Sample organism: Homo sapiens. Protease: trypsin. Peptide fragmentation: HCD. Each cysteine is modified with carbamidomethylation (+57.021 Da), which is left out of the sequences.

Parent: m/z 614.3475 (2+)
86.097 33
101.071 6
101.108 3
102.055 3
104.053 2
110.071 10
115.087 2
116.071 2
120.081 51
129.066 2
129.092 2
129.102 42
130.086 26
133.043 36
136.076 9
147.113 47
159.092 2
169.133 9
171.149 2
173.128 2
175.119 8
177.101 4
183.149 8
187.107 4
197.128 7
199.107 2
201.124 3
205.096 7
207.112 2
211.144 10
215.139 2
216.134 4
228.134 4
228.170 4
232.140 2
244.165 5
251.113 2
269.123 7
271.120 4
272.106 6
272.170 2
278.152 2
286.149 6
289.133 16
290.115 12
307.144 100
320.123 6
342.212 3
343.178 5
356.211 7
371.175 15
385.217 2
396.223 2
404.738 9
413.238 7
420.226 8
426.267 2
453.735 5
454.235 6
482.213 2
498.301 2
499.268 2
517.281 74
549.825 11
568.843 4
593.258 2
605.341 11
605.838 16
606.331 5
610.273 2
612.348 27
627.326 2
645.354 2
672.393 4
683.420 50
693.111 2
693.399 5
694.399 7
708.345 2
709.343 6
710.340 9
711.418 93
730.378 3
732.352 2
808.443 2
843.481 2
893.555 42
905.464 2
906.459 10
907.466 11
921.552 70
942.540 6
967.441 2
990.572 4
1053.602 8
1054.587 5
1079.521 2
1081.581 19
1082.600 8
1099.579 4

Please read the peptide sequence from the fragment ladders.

Precursor record: m/z 614.3475 | charge 2+ | neutral mass 1226.680 Da.

With water plus a proton (19.018) as the starting point, the y ladder from the C-terminus reads:
y1 147.113: +128.095 = K
y2 307.144: +160.031 = C(+57.02)
y3 420.226: +113.082 = L/I
y4 517.281: +97.055 = P
y? 843.481: +326.200 = an unresolved gap
y? 942.540: +99.059 = V
Intact peptide (MH+) less the final y ion: 285.15 = a gap that could be E + R, or V + W

From a start of one proton (1.007), the b ions read from the N-terminal end:
b2 286.149: +285.142 = a gap that could be E + R, or V + W
b3 385.217: +99.068 = V
b4 498.301: +113.084 = L/I
b5 612.348: +114.047 = N
b6 711.418: +99.070 = V
b8 921.552: +210.134 = a gap that could be L/I + P
b9 1081.581: +160.029 = C(+57.02)
Spacing between the final b ion and MH+ minus water: 128.10 = K

Partial sequence: [285.142 Da]VLNVPLCK. L is written for L/I.

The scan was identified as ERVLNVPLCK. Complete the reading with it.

ER accounts for the 285.142 gap (calc. 285.144).
The peptide's calculated mass is 1226.681 Da.

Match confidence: 99%
Fragment ions: 86.097: Imm-L/I, 101.108: Imm-K, 102.055: a1, 129.102: y1-H2O, 130.086: y1-NH3, 133.043: Imm-C(cam), 147.113: y1, 169.133: VP-CO internal, 183.149: PL-CO internal, 197.128: VP internal, 211.144: PL internal, 228.134: LN internal, 269.123: b2-NH3, 286.149: b2, 289.133: y2-H2O, 290.115: y2-NH3, 307.144: y2, 356.211: b6(2+), 371.175: PLC internal, 385.217: b3, 396.223: b7-NH3(2+), 404.738: b7(2+), 420.226: y3, 498.301: b4, 499.268: y4-H2O, 517.281: y4, 549.825: y9(2+), 605.341: precursor-H2O(2+), 605.838: precursor-NH3(2+), 612.348: b5, 683.420: a6, 693.399: b6-H2O, 694.399: b6-NH3, 711.418: b6, 843.481: y7, 893.555: a8, 921.552: b8, 942.540: y8, 1081.581: b9